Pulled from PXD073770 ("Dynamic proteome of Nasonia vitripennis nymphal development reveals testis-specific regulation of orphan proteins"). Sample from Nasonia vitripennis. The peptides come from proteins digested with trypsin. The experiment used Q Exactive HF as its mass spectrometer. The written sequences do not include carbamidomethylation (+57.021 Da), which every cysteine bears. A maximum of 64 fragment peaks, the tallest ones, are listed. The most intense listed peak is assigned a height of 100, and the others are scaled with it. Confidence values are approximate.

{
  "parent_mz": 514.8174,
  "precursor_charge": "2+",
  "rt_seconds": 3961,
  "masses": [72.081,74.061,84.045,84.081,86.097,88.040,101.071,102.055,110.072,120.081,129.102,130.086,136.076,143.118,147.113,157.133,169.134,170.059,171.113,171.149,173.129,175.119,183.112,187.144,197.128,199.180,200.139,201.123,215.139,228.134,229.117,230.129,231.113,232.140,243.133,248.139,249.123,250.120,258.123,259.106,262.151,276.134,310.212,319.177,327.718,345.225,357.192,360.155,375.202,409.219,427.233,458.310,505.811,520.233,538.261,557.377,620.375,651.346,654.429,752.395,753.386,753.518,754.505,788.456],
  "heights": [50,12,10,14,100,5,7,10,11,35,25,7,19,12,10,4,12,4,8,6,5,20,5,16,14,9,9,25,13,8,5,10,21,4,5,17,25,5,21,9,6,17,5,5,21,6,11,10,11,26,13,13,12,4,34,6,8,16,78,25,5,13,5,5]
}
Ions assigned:
72.081 → imm V
84.045 → imm Q-NH3
86.097 → imm L/I
101.071 → a1
120.081 → imm F
143.118 → internal IG-CO
169.134 → internal VP-CO
171.113 → internal IG
175.119 → y1
197.128 → internal VP
232.140 → y2
248.139 → a2
258.123 → b2-H2O
259.106 → b2-NH3
276.134 → b2
310.212 → internal PVI
327.718 → y6^2
345.225 → y3
357.192 → b3-H2O
375.202 → b3
458.310 → y4
505.811 → precursor-H2O^2
557.377 → y5
654.429 → y6
Peptide candidates:
#1 QFVPVIIGR [high]
Mods: none
Elemental formula: C49H81N13O11
Calculated monoisotopic mass: 1027.6179 Da
Bond coverage: 7 of 8
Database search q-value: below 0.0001
Measured neutral mass: 1027.620 Da
Order not fixed by the main ion series: Q1-F2
Apparently also in the isolation window: EFTLEFSR (2+, m/z 514.76): y2 262.151, y3 409.219, y4 538.261, y5 651.346, y6 752.395